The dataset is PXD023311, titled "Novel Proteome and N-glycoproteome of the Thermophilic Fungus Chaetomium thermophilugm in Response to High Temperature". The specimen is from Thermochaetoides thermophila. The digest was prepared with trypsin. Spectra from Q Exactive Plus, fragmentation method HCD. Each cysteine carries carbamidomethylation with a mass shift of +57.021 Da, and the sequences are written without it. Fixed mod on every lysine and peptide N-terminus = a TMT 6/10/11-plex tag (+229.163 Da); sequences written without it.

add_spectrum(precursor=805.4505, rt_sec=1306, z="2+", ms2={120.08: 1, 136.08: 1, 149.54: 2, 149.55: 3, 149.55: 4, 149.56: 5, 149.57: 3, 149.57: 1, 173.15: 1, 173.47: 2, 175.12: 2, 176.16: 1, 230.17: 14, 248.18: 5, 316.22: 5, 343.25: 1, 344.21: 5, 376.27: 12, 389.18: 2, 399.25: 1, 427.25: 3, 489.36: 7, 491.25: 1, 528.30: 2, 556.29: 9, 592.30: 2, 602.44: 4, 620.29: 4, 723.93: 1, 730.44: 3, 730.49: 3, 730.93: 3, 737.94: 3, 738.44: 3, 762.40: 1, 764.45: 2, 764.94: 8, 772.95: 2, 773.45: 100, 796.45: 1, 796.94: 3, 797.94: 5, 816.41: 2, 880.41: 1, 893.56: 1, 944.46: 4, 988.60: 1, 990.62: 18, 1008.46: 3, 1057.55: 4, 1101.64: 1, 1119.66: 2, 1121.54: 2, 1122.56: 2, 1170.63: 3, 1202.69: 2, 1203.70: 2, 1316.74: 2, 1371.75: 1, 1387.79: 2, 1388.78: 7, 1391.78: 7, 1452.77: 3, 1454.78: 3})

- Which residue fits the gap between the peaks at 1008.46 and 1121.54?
  For a gap of 113.08, the match is leucine or isoleucine (L/I), with residue mass 113.08.

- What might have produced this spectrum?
  NM[+15.9949]EPYQILK
Confidence in the match: very strong

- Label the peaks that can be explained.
  376.27 is y1, 489.36 is y2, 602.44 is y3, 730.49 is y4, 893.56 is y5, 990.62 is y6, 1119.66 is y7, 344.21 is b1, 491.25 is b2, 620.29 is b3, 880.41 is b5, 1008.46 is b6, 1121.54 is b7, 1101.64 is y7-H2O, 1202.69 is y8-CH4SO, 427.25 is b2-CH4SO, 556.29 is b3-CH4SO, 816.41 is b5-CH4SO, 944.46 is b6-CH4SO, 1057.55 is b7-CH4SO, 1170.63 is b8-CH4SO, 316.22 is a1, 592.30 is a3, 773.45 is precursor-CH4SO^2+, 796.45 is precursor-H2O^2+, 796.94 is precursor-NH3^2+, 389.18 is int. PYQ, 136.08 is immonium Y, 230.17 is whole tag, 1122.56 is b7 isotope, 1203.70 is y8-CH4SO isotope